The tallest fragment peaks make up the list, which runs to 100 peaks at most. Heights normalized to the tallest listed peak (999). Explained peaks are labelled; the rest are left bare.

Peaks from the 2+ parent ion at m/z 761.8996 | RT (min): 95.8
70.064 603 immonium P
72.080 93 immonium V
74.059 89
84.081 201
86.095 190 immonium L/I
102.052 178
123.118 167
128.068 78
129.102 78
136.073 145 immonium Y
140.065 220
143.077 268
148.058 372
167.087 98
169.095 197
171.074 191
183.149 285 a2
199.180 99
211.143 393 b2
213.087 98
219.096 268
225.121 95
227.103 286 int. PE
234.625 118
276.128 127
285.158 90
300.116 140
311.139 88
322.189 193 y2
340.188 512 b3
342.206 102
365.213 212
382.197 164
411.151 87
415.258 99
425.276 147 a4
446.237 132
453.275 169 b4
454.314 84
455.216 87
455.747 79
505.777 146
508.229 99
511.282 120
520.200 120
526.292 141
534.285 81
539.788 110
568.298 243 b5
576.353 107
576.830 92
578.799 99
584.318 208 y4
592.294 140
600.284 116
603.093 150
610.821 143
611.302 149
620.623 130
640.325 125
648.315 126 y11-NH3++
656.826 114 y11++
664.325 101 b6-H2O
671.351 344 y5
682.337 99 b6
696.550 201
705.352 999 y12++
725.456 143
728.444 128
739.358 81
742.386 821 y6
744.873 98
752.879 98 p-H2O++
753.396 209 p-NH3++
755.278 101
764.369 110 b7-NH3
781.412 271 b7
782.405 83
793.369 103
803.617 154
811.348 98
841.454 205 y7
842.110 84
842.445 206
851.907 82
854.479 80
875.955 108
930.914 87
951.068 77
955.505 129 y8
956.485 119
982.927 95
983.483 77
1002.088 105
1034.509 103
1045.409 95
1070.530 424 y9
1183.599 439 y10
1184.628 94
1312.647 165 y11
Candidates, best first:
  LPELDNVASYVFR (secure, 99%)
Explained intensity: 47%; Backbone bonds with an ion: 10 of 12; Source protein: ABC transporter (HFX_1477, I3R4M5); Order not shown by the fragments: Y10-V11, F12-R13

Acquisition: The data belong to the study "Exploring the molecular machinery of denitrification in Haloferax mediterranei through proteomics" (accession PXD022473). Organism: Haloferax mediterranei ATCC 33500. Sample conditions: strain: R-4 (ATCC 33500); material: membrane fraction (detergent micelles); genotype: wild type; treatment: anaerobic with 50 mM nitrate (denitrifying); time: 6 days anaerobic incubation; medium: 20% salt water with 0.5% yeast extract; extract: Triton X-100 solubilised membrane proteins; method: reversed-phase peptide LC, positive ESI QTOF, Auto MS/MS. The protein sample was treated with trypsin for digestion. Fragmentation mode: CID.